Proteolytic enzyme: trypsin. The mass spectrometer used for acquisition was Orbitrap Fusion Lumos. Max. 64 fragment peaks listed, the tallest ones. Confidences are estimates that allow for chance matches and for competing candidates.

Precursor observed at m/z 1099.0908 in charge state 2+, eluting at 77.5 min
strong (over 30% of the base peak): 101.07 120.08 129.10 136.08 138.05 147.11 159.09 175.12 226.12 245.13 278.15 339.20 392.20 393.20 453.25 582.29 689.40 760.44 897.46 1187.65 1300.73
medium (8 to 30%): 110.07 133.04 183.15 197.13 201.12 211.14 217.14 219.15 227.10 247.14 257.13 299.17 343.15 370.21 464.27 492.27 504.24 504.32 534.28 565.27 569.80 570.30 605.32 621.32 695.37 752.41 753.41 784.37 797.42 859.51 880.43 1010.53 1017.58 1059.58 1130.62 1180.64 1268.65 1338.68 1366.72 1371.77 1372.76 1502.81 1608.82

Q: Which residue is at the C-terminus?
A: Lysine [K].

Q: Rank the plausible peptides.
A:
  IPQLNEMALGAAEVAGQLIMK	0.99

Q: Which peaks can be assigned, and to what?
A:
147.11  y1
278.15  y2
504.32  y4
689.40  y6
760.44  y7
859.51  y8
1059.58  y10
1130.62  y11
1187.65  y12
1300.73  y13
1371.77  y14
1502.81  y15
211.14  b2
339.20  b3
695.37  b6
897.46  b8
1010.53  b9
1338.68  b13
129.10  y1-H2O
880.43  b8-NH3
183.15  a2
257.13  int AGQ
299.17  int GQL
370.21  int AGQL
453.25  int PQLN
582.29  int PQLNE
101.07  imm(Q)
1372.76  y14 13C